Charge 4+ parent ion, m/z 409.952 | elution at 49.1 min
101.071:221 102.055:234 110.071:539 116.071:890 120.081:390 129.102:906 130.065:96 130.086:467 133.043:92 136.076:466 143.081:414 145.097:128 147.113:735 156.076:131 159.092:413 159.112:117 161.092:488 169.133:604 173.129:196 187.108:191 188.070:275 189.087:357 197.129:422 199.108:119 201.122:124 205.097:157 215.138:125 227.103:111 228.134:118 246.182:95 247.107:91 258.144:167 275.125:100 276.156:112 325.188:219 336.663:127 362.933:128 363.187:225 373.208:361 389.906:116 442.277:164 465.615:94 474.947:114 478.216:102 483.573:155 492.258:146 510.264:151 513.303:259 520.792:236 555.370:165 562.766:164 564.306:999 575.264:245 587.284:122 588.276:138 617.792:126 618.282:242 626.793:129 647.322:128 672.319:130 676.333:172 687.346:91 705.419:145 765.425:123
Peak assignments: 147.11 is y1 | 276.16 is y2 | 373.21 is y3 | 187.11 is y3++ | 510.26 is y4 | 647.32 is y5 | 562.77 is y8++ | 626.79 is y9++ | 483.57 is y11+++ | 362.93 is y11++++ | 189.09 is b2 | 676.33 is b6 | 129.10 is y1-H2O | 130.09 is y1-NH3 | 492.26 is y4-H2O | 617.79 is y9-H2O++ | 618.28 is y9-NH3++ | 672.32 is b11-H2O++ | 161.09 is a2 | 258.14 is a3 | 325.19 is int. PVQ | 101.07 is Q immonium | 102.06 is E immonium | 110.07 is H immonium | 136.08 is Y immonium | 159.09 is W immonium | 363.19 is y11++++ 13C
Best hit: STPVQYWQHHPEK [0.99]
Modifications: none; Elemental formula: C75H105N21O21; Calculated monoisotopic mass: 1635.7794 Da; Explained intensity: 49%; Bonds covered: 9 of 12; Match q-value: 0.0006; From protein: Ankyrin repeat and sterile alpha motif domain-containing protein 1B (ANKS1B, Q7Z6G8); Residues: 1042-1054; Protein's organism: Homo sapiens

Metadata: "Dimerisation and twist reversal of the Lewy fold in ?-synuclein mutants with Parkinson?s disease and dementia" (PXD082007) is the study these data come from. The sample was taken from Homo sapiens. Sample conditions: material: brain; extract: sarkosyl-insoluble fraction; method: label-free LC-MS/MS, Q Exactive Plus. The peptides result from digestion with trypsin. Peptide fragmentation: HCD.